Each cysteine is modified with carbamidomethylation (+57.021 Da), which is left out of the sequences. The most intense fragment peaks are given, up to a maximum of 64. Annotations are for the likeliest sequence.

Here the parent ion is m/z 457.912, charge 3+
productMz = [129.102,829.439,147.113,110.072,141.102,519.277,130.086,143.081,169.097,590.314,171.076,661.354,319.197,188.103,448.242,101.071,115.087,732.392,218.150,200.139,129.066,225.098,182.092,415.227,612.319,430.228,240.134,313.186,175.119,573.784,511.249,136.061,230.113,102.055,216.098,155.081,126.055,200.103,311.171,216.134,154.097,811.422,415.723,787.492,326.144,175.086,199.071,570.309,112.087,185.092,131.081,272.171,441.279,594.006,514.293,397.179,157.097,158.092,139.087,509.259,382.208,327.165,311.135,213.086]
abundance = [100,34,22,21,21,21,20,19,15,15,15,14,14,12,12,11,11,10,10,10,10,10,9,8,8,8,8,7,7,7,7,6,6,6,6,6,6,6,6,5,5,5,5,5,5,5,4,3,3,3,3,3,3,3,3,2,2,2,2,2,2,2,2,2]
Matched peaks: 147.113 y1 +K | 218.150 y2 +A | 319.197 y3 +T | 448.242 y4 +E | 519.277 y5 +A | 590.314 y6 +A | 661.354 y7 +A | 732.392 y8 +A | 829.439 y9 +P | 415.227 y9++ | 216.098 b2 +NT | 129.102 y1-H2O | 130.086 y1-NH3 | 200.139 y2-H2O | 430.228 y4-H2O | 811.422 y9-H2O | 570.309 y12-NH3++ | 199.071 b2-NH3 | 326.144 b3-H2O | 397.179 b4-H2O | 188.103 a2 | 240.134 int PAA | 311.171 int PAAA | 382.208 int PAAAA | 511.249 int PAAAAE | 101.071 immonium Q | 102.055 immonium E
Rank 1: NTQAKPAAAAETAK (confidence 99%)
Mods: none
Theoretical neutral mass: 1370.7154 Da
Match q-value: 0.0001
Protein match: EF hand domain-containing protein (NCU09469, Q7SC12)
Measured neutral mass: 1370.714 Da
Stretches of unproven order: N1-T2, Q3-K5

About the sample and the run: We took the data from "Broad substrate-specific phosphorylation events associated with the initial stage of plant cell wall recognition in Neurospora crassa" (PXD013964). The sample was taken from Neurospora crassa. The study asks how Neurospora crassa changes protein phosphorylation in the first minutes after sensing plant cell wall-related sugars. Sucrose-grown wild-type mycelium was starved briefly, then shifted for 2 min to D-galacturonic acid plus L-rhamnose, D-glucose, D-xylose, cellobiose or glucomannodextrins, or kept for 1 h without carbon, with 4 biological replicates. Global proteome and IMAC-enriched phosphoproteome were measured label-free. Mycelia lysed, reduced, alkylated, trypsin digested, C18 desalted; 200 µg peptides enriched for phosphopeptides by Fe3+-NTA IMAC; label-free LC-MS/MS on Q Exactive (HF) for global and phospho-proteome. Conditions of this sample: strain: FGSC 2489; genotype: wild type; medium: Vogel's salts, pre-grown on 2% sucrose; treatment: glucomannodextrins; dose: 2 mM; time: 2 minute. The peptides result from digestion with trypsin.